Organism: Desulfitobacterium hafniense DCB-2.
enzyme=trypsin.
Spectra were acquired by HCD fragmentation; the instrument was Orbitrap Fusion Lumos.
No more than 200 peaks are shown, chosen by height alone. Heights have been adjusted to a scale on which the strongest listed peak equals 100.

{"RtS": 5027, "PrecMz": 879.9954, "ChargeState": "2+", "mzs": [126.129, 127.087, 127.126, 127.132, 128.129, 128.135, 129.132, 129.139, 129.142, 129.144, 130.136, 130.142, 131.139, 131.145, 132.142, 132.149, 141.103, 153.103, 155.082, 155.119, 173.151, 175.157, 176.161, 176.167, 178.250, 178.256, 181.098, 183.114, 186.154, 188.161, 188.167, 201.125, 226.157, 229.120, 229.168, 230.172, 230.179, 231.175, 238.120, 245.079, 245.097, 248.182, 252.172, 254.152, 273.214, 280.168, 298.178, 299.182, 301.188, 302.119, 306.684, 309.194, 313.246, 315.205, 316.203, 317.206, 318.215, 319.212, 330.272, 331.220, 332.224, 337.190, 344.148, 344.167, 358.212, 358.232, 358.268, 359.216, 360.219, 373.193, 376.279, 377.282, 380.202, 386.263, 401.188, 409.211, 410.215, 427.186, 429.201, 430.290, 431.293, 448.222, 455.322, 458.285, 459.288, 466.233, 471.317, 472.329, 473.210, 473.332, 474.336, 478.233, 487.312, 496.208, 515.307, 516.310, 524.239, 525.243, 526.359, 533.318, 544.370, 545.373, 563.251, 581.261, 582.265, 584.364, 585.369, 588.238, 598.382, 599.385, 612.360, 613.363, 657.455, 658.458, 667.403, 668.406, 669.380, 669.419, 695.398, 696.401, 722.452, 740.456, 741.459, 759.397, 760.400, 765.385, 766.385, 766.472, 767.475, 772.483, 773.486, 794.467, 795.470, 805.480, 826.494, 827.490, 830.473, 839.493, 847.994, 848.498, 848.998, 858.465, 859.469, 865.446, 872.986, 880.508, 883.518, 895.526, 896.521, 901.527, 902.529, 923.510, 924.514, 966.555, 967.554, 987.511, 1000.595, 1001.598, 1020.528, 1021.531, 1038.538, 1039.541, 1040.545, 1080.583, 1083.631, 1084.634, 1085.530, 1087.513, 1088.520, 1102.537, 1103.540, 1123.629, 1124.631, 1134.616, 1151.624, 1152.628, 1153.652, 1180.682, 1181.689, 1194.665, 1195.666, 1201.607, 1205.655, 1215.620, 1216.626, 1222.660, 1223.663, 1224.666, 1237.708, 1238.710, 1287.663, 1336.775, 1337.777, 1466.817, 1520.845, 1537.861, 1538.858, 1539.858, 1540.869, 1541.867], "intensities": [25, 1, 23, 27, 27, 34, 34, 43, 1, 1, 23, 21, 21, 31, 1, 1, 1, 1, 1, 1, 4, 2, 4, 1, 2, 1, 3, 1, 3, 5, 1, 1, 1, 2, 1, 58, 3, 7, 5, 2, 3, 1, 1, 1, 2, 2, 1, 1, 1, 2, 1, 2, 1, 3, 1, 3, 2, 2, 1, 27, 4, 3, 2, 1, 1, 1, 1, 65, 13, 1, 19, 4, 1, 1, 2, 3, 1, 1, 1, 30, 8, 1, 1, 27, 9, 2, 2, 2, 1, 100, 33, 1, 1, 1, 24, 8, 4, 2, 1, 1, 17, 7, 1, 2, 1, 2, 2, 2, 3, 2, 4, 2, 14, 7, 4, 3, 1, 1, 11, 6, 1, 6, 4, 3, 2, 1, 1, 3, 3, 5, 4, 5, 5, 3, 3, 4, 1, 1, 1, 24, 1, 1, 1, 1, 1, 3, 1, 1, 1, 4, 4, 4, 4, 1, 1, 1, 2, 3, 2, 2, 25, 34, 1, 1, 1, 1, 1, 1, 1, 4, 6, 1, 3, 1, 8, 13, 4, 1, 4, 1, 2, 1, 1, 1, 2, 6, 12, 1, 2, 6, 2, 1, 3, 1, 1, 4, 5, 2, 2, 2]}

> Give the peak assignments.
376.279 is y1+ | 473.332 is y2+ | 544.370 is y3+ | 657.455 is y4+ | 772.483 is y5+ | 901.527 is y6+ | 1000.595 is y7+ | 359.216 is b1+ | 458.285 is b2+ | 515.307 is b3+ | 612.360 is b4+ | 759.397 is b5+ | 858.465 is b6+ | 987.511 is b7+ | 1102.537 is b8+ | 1215.620 is b9+ | 358.268 is y1-H2O+ | 455.322 is y2-H2O+ | 526.359 is y3-H2O+ | 883.518 is y6-H2O+ | 1083.631 is y8-CH4SO+ | 1180.682 is y9-CH4SO+ | 1237.708 is y10-CH4SO+ | 1336.775 is y11-CH4SO+ | 695.398 is b5-CH4SO+ | 794.467 is b6-CH4SO+ | 923.510 is b7-CH4SO+ | 1038.538 is b8-CH4SO+ | 1151.624 is b9-CH4SO+ | 1222.660 is b10-CH4SO+ | 331.220 is a1+ | 430.290 is a2+ | 487.312 is a3+ | 584.364 is a4+ | 830.473 is a6+ | 847.994 is precursor-CH4SO++ | 127.087 is GP-CO internal | 155.082 is GP internal | 201.125 is VE-CO internal | 229.120 is VE internal | 245.079 is ED internal | 245.097 is PM(+15.99) internal | 254.152 is VGP internal | 302.119 is GPM(+15.99) internal | 344.148 is VED internal | 344.167 is PM(+15.99)V internal | 401.188 is VGPM(+15.99) internal | 429.201 is EDLA internal | 473.210 is PM(+15.99)VE internal | 588.238 is PM(+15.99)VED internal | 230.172 is cleaved tag | 126.129 is tag reporter | 127.126 is tag reporter | 127.132 is tag reporter | 128.129 is tag reporter | 128.135 is tag reporter | 129.132 is tag reporter | 129.139 is tag reporter | 129.142 is tag reporter | 129.144 is tag reporter | 130.136 is tag reporter | 130.142 is tag reporter | 131.139 is tag reporter | 131.145 is tag reporter | 132.142 is tag reporter iso1 | 132.149 is tag reporter iso1 | 231.175 is cleaved tag iso1 | 332.224 is a1+ iso1 | 360.219 is b1+ iso1 | 377.282 is y1+ iso1 | 431.293 is a2+ iso1 | 459.288 is b2+ iso1 | 474.336 is y2+ iso1 | 516.310 is b3+ iso1 | 545.373 is y3+ iso1 | 613.363 is b4+ iso1 | 658.458 is y4+ iso1 | 696.401 is b5-CH4SO+ iso1 | 760.400 is b5+ iso1 | 773.486 is y5+ iso1 | 795.470 is b6-CH4SO+ iso1 | 859.469 is b6+ iso1 | 902.529 is y6+ iso1 | 1084.634 is y8-CH4SO+ iso1

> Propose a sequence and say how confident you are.
(+229.16)-EVGPM(+15.99)VEDLAPK(+229.16) - near certain, 99%

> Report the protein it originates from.
Thioredoxin domain protein (Dhaf_0241, B8G0P0), residues 36 to 47.

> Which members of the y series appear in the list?
y1, y2, y3, y4, y5, y6 and y7.